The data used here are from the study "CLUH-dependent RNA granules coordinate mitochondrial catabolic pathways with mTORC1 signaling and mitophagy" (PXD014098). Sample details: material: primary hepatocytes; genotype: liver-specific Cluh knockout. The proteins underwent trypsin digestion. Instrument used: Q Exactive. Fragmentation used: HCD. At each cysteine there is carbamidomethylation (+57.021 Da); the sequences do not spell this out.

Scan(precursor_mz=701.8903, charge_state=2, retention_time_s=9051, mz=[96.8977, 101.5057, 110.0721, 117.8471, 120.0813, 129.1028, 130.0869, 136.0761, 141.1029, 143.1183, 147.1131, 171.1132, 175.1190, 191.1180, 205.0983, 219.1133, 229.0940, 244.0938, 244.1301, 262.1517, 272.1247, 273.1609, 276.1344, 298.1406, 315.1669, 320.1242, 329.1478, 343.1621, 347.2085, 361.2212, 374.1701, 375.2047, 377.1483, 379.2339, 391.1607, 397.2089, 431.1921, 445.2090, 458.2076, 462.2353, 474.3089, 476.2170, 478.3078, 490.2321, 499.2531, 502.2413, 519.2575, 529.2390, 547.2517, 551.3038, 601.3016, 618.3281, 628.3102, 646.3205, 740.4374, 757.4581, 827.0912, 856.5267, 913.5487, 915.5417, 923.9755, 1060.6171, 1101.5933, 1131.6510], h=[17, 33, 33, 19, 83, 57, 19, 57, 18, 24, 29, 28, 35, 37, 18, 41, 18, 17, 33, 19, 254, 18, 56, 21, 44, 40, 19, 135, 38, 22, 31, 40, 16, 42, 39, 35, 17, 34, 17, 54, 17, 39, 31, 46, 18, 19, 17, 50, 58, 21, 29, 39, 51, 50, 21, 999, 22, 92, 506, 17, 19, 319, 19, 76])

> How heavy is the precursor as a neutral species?
Applying (m/z − 1.00728) × 2 yields 1401.766 Da.

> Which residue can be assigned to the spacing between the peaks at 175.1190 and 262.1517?
Taking the difference yields 87.0327, in agreement with serine (S), residue mass 87.0320.

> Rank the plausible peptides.
GDVAFGVPSVIVSR
ID confidence: 99%

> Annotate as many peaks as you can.
F immonium 120.0813 | int VA-CO 143.1183 | int VA 171.1132 | y(1) 175.1190 | int AF-CO 191.1180 | int FG 205.0983 | int AF 219.1133 | a(3) 244.1301 | y(2) 262.1517 | b(3) 272.1247 | int AFG 276.1344 | a(4) 315.1669 | b(4) 343.1621 | y(3) 361.2212 | int VAFG 375.2047 | y(7) 2+ 379.2339 | a(5) 462.2353 | y(4) 474.3089 | b(5) 490.2321 | a(6) 519.2575 | b(6)-H2O 529.2390 | b(6) 547.2517 | a(7) 618.3281 | b(7)-H2O 628.3102 | b(7) 646.3205 | y(7)-NH3 740.4374 | y(7) 757.4581 | y(8) 856.5267 | y(9) 913.5487 | y(10) 1060.6171 | y(11) 1131.6510

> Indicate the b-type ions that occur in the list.
b3, b4, b5, b6 and b7.

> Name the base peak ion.
The ion observed at m/z 757.4581 is y(7). It represents the last 7 residues (PSVIVSR), charge 1+.

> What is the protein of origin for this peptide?
Carboxylesterase 1F (Ces1f, Q91WU0), residues 420 to 433.